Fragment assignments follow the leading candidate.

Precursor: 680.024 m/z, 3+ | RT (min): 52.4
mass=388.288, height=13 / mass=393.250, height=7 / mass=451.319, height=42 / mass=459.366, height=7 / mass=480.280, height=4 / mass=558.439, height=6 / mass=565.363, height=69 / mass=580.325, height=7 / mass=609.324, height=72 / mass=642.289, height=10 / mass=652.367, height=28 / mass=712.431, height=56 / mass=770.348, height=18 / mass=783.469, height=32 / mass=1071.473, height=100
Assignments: y1 (451.319); y2 (565.363); b5 (642.289); y3 (712.431); b6 (770.348); y4 (783.469); b9 (1071.473)
Peptide call: FEEHVQSVDIAAFNK[TMTpro], 99%
Elemental formula: C86[13C]7H141N21[15N]2O28; Theoretical neutral mass: 2037.0492 Da; Explained intensity: 69%; Bonds covered: 7 of 14; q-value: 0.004; From protein: Elongation factor 1-delta (EEF1D, P29692); Location: 266-280; Organism: Homo sapiens

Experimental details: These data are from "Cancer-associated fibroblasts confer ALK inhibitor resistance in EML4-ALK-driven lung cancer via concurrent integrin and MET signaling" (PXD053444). Sample species: Homo sapiens. Experimental condition: run type: fraction series; extract: whole proteome (no phospho-enrichment); tmt channels: vehicle (DMSO) or ALK inhibitor (AL1), monoculture or coculture with fibroblasts, 4 replicates each; fraction: 09. The protein sample was treated with trypsin for digestion. Recorded on Q Exactive.